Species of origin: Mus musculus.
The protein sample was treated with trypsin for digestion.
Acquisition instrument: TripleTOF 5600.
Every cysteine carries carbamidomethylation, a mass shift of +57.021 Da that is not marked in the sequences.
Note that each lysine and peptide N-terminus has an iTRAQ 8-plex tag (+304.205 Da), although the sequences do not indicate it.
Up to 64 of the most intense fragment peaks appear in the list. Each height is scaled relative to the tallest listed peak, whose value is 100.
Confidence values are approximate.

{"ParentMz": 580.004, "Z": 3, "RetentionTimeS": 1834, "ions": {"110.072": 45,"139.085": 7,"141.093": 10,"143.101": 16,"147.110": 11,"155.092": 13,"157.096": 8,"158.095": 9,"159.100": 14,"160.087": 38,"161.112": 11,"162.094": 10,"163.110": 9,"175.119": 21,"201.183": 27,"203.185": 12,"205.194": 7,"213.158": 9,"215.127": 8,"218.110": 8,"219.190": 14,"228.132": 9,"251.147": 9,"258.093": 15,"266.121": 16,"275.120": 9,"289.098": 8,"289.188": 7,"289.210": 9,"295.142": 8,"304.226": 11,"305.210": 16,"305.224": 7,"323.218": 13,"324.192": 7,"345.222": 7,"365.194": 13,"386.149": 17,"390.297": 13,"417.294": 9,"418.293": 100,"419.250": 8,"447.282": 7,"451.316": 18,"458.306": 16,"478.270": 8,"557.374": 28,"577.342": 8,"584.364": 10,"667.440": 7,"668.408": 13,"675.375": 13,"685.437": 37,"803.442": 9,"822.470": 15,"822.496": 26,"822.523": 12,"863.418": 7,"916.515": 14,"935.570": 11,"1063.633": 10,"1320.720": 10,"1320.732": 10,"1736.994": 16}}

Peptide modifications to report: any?
None.

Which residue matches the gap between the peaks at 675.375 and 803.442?
The separation is 128.067, consistent with glutamine (Q) at residue mass 128.059.

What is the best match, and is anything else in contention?
* LPCQLHQVIVAR 0.99

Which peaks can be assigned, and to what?
b1 at 418.293; H immonium at 110.072; y6 at 685.437; y5 at 557.374; y7 at 822.496; y1 at 175.119; int PCQ at 386.149; whole tag at 305.210; y4 at 458.306; int HQ at 266.121; b5 at 916.515; y6-NH3 at 668.408; a1 at 390.297; b3 at 675.375; int HQV at 365.194; y8 at 935.570; y11 at 1320.720; y9 at 1063.633; y1-NH3 at 158.095; int VI at 213.158; int QV at 228.132; int LH at 251.147; b4 at 803.442; y3 at 345.222